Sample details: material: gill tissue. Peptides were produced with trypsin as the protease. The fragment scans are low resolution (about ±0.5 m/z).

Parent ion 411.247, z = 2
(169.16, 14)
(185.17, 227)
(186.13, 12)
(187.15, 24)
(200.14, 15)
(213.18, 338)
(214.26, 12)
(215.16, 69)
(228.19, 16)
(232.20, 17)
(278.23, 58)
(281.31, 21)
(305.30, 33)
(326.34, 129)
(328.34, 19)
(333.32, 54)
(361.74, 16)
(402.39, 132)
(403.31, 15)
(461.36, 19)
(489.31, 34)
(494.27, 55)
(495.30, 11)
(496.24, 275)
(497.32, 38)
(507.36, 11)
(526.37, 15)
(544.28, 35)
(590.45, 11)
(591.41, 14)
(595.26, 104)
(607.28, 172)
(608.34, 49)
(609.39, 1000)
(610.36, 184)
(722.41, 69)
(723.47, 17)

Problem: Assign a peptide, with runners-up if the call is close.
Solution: VLLYTGR
Confidence: 0.99
Other contenders: n/a

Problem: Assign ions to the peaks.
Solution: 185.17 a2; 213.18 b2; 215.16 y2-17; 232.20 y2; 305.30 y5^2; 326.34 b3; 333.32 y3; 402.39 p-18^2; 489.31 b4; 496.24 y4; 497.32 y4 iso1; 609.39 y5; 610.36 y5 iso1; 722.41 y6; 723.47 y6 iso1

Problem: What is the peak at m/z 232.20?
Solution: mz=232.20; ion=y2; description=the last 2 residues (GR), charge 1+

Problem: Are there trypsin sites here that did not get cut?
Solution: It has none.

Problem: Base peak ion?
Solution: The ion at m/z 609.39 is y5, corresponding to the last 5 residues (LYTGR), charge 1+.

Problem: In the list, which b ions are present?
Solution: b2, b3 and b4.